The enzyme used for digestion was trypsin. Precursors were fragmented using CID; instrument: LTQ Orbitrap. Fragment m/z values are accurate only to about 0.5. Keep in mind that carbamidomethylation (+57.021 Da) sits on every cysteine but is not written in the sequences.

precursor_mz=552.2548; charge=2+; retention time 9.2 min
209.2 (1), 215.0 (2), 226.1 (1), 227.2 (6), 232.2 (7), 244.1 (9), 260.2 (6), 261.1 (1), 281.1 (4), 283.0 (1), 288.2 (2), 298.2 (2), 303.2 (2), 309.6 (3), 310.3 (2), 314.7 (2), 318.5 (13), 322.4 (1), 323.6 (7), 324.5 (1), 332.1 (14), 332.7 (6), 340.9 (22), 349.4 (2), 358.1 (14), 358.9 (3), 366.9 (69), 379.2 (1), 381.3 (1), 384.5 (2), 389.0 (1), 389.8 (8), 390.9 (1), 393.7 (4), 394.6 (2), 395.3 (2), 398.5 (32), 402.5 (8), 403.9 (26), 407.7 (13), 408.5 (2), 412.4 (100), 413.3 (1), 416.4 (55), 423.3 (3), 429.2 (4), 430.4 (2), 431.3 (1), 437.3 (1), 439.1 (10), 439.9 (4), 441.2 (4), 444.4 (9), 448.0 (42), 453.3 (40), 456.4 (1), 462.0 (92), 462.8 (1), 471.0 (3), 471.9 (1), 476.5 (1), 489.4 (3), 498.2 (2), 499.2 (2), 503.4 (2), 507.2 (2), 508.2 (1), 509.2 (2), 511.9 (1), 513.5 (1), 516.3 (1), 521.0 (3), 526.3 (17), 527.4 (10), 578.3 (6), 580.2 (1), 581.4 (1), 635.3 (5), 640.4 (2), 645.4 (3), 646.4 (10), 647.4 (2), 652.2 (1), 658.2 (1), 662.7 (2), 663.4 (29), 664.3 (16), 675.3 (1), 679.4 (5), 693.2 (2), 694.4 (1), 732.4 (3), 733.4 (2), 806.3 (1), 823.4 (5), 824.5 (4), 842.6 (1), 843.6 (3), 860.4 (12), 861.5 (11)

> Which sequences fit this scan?
SRPANHCVY
Confidence: 0.99
Next best: nothing close

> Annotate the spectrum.
227.2 [b2-NH3], 244.1 [b2], 281.1 [y2], 412.4 [b7++ or b4], 423.3 [y3-H2O], 441.2 [y3], 462.0 [b8++], 526.3 [b5], 578.3 [y4], 635.3 [a6], 645.4 [b6-H2O], 646.4 [b6-NH3], 647.4 [b6-NH3 13C], 663.4 [b6], 664.3 [b6 13C], 823.4 [b7], 824.5 [b7 13C], 860.4 [y7]

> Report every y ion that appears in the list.
y2, y3, y4 and y7.